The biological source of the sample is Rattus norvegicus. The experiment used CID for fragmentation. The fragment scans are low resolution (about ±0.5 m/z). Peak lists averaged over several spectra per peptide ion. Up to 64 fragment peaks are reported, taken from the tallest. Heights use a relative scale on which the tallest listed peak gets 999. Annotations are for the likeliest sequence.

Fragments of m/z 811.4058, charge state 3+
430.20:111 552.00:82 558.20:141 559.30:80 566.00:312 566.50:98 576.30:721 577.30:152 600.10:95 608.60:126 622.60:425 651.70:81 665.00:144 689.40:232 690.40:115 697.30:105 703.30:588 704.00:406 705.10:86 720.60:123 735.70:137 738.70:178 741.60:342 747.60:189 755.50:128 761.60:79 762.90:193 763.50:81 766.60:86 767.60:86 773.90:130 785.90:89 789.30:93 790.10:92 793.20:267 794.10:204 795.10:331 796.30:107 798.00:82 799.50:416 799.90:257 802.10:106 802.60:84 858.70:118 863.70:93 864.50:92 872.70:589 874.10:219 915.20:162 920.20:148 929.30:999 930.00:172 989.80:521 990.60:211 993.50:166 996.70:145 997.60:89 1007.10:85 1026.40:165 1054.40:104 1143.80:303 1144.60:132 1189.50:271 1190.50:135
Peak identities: 576.30 y5; 689.40 y6 +I; 1026.40 y9 +SLH; 1189.50 y10 +Y; 720.60 y12^2 +HL; 996.70 y17^2; 1054.40 y18^2 +D; 703.30 y18^3; 741.60 y19^3 +D; 993.50 b9; 566.00 b10^2 +H; 622.60 b11^2 +L; 704.00 b12^2 +Y; 747.60 b13^2 +S; 872.70 b15^2 +LH; 929.30 b16^2 +I; 1143.80 b20^2; 558.20 y5-18; 795.10 b14-18^2; 577.30 y5+i; 690.40 y6+i; 1190.50 y10+i
Best candidate: LPDDRGPLEHLYSLHIPNCDK
Probability correct: 0.99
Other contenders: nothing close
Formula: C107H166N30O33S
Theoretical neutral mass: 2431.1954 Da
Matched intensity: 54%
Cleavages seen: 11 of 20
Source protein: Insulin-like growth factor-binding protein 2 (Igfbp2, P12843)
Protein positions: 222-242
Organism: Rattus norvegicus
Stretches of unproven order: L1-P2, R5-E9, L14-H15, P17-D20